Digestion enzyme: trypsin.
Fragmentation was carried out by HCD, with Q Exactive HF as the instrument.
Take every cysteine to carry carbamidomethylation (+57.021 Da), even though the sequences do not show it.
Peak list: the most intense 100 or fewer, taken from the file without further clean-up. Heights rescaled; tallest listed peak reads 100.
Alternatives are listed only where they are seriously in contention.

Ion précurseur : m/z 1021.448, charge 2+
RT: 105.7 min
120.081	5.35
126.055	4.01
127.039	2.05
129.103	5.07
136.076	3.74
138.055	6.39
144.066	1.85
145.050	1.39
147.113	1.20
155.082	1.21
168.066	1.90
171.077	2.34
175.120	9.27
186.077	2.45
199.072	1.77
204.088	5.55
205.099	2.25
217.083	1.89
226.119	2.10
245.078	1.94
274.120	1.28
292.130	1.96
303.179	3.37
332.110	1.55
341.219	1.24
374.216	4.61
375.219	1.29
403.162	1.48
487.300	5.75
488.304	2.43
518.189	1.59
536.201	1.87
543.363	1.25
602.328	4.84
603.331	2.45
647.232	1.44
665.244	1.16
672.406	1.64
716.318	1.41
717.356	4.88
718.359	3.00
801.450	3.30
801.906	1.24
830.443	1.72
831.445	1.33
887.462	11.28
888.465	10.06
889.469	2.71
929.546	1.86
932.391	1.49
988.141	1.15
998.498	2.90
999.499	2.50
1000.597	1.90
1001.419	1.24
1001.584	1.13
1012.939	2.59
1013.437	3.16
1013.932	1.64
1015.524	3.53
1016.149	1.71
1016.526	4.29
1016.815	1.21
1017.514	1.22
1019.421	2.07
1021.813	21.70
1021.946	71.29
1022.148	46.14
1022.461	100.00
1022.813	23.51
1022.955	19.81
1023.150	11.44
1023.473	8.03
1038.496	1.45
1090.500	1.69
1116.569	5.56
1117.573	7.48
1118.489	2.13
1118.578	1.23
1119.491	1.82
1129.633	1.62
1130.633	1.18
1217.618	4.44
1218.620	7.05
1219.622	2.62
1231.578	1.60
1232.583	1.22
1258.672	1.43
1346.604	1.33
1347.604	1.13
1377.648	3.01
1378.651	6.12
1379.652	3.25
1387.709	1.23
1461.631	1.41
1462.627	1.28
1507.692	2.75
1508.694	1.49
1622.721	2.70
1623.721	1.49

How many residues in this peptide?
Residues: 18.

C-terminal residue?
R (arginine).

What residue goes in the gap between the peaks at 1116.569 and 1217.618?
The gap comes to 101.049. The residue that fits is threonine (T), residue mass 101.048.

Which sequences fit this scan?
FGSEDECTTQGLDDLAQR 99%

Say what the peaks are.
120.081 imm. F, 175.120 y1, 205.099 b2, 274.120 b3-H2O, 292.130 b3, 303.179 y2, 332.110 SED internal, 374.216 y3, 375.219 y3 isotope, 403.162 b4-H2O, 487.300 y4, 488.304 y4 isotope, 518.189 b5-H2O, 536.201 b5, 602.328 y5, 603.331 y5 isotope, 647.232 b6-H2O, 665.244 b6, 717.356 y6, 718.359 y6 isotope, 830.443 y7, 831.445 y7 isotope, 887.462 y8, 888.465 y8 isotope, 889.469 y8 2nd isotope, 998.498 y9-NH3, 999.499 y9-NH3 isotope, 1012.939 parent-NH3 2+, 1013.437 parent-NH3 2+ isotope, 1013.932 parent-NH3 2+ 2nd isotope, 1015.524 y9, 1016.526 y9 isotope, 1116.569 y10, 1117.573 y10 isotope, 1118.578 y10 2nd isotope, 1217.618 y11, 1377.648 y12

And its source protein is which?
Fructose-bisphosphate aldolase (778467, A0A8R2DMD5), residues 145 to 162; number of other genes with the same peptide: 1.

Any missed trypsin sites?
No site was missed.